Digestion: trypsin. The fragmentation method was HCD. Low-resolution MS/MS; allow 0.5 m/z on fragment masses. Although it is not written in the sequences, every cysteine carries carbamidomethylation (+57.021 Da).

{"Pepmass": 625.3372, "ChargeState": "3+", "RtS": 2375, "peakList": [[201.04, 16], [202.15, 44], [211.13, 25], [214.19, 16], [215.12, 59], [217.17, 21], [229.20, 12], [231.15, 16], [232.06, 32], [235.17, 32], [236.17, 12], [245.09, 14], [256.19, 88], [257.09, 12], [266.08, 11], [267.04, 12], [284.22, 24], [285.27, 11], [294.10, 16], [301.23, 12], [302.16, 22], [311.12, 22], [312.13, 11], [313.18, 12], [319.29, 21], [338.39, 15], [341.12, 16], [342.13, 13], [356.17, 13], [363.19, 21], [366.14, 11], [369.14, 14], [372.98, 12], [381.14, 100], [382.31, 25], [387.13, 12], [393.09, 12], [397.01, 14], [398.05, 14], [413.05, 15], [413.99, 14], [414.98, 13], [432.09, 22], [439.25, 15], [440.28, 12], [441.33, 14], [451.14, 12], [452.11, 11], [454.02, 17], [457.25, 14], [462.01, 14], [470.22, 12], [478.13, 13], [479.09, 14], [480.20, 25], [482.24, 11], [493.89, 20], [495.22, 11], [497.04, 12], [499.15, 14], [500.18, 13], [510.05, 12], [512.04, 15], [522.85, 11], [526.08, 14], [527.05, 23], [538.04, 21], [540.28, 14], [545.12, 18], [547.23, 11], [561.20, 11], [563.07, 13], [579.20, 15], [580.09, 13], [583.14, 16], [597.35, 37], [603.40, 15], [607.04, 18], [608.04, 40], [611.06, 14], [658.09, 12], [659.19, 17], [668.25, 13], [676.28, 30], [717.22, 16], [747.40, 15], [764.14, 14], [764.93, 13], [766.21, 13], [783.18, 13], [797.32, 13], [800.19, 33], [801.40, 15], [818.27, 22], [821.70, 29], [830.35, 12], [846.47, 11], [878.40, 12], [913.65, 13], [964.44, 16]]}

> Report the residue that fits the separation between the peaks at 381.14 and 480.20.
Observed difference: 99.06. Matching residue: valine (V). Residue mass: 99.07.

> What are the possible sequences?
TLMAEHNISLANVVPHK - almost certain, 99%

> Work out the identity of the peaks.
  215.12 b2
  284.22 y2
  381.14 y3
  382.31 y3 isotope
  439.25 y8^2
  480.20 y4
  499.15 b9^2
  579.20 y5
  747.40 b14^2 or y7-NH3
  797.32 b7
  830.35 y15^2
  964.44 y9

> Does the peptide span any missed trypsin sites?
The peptide contains none.